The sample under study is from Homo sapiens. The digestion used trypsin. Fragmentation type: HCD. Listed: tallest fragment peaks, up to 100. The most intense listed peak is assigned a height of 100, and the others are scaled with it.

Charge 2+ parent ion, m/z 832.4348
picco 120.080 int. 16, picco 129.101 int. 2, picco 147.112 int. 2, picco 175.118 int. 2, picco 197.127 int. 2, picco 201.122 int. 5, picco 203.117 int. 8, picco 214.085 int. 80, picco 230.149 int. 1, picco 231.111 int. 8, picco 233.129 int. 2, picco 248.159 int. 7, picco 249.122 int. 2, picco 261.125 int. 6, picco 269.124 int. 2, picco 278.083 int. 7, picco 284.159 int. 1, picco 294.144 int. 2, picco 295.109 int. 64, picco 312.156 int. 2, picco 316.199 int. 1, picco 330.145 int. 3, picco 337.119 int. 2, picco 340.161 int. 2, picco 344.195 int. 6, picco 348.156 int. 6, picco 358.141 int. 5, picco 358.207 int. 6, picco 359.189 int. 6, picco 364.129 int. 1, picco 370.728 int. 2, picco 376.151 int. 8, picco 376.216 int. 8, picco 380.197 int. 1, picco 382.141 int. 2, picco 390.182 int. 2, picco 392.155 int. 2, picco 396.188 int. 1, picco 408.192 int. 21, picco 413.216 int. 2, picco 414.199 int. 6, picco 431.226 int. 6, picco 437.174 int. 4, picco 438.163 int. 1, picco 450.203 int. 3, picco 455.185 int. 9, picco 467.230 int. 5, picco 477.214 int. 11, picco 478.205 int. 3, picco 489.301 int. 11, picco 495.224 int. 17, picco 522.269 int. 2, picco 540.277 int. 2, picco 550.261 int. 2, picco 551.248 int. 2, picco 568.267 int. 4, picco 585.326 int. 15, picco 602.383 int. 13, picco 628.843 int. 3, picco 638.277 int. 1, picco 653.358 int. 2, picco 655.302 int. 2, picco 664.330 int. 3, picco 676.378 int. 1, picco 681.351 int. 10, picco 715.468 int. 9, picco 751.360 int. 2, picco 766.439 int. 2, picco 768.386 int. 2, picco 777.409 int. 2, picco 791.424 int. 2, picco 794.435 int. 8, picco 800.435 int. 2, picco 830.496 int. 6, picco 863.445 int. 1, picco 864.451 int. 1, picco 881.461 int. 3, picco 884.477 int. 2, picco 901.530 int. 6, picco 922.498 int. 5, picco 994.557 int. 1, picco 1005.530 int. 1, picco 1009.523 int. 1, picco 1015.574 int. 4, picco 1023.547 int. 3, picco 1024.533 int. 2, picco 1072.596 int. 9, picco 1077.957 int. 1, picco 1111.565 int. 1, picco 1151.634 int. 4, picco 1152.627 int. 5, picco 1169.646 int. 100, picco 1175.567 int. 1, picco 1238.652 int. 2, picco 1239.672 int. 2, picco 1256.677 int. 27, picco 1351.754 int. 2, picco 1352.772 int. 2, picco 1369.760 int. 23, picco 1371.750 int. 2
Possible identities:
* FM(+15.99)LSPGNADILIQTK | 99%
Molecular formula: C74H122N18O23S; Theoretical neutral mass: 1662.8651 Da; Cleavages seen: 13 of 14; From protein: Inositol 1,4,5-trisphosphate-gated calcium channel ITPR2 (ITPR2, Q14571); Organism: Homo sapiens
Marked peaks: 1169.65 y11, 295.11 b2, 1256.68 y12, 1369.76 y13, 408.19 b3, 495.22 b4, 120.08 immonium F, 585.33 y11^2, 602.38 y5, 477.21 b4-H2O, 489.30 y4, 715.47 y6, 1072.60 y10, 455.19 internal PGNAD, 376.22 y3, 231.11 b2-CH4SO, 248.16 y2, 901.53 y8, 358.21 y3-H2O, 344.20 b3-CH4SO, 261.13 internal M(+15.99)L, 359.19 y3-NH3, 830.50 y7, 414.20 internal NADI, 431.23 b4-CH4SO, 348.16 internal M(+15.99)LS, 1152.63 y11-NH3, 201.12 internal LS, 467.23 a4, 1151.63 y11-H2O, 568.27 internal PGNADI, 1015.57 y9, 330.15 internal M(+15.99)LS-H2O, 628.84 y12^2, 340.16 internal PGNA, 269.12 internal PGN, 390.18 b3-H2O, 800.44 precursor-CH4SO^2, 129.10 y1-H2O, 233.13 internal M(+15.99)L-CO, 1351.75 y13-H2O, 147.11 y1, 1175.57 b11, 380.20 a3, 1111.57 b11-CH4SO, 676.38 y13-H2O^2, 230.15 y2-H2O